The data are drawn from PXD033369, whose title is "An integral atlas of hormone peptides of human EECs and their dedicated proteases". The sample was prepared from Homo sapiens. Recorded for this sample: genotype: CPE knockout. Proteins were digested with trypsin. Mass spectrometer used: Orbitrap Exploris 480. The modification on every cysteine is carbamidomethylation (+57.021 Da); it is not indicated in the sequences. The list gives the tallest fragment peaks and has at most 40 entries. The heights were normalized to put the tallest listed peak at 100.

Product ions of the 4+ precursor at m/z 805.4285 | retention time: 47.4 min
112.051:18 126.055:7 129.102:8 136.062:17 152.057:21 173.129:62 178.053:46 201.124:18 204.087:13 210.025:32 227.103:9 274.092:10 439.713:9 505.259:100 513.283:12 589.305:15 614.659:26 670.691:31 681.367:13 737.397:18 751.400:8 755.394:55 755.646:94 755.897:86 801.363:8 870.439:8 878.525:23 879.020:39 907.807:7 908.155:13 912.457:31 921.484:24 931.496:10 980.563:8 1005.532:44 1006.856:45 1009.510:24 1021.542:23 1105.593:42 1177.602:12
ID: SLPEAGPGRTLVSSKPQAHGAPAPPSGSAPHFL - 60%
Assignments:
505.259  y10²⁺
755.646  y31⁴⁺ M+1
755.897  y31⁴⁺ M+2
173.129  a2
755.394  y31⁴⁺
1006.856  y31³⁺
1105.593  b23²⁺
912.457  y9
1009.510  y10
1021.542  b21²⁺
201.124  b2
737.397  b23³⁺
589.305  y12²⁺
681.367  b21³⁺
513.283  y4
1177.602  y12
931.496  y29³⁺
907.807  y28³⁺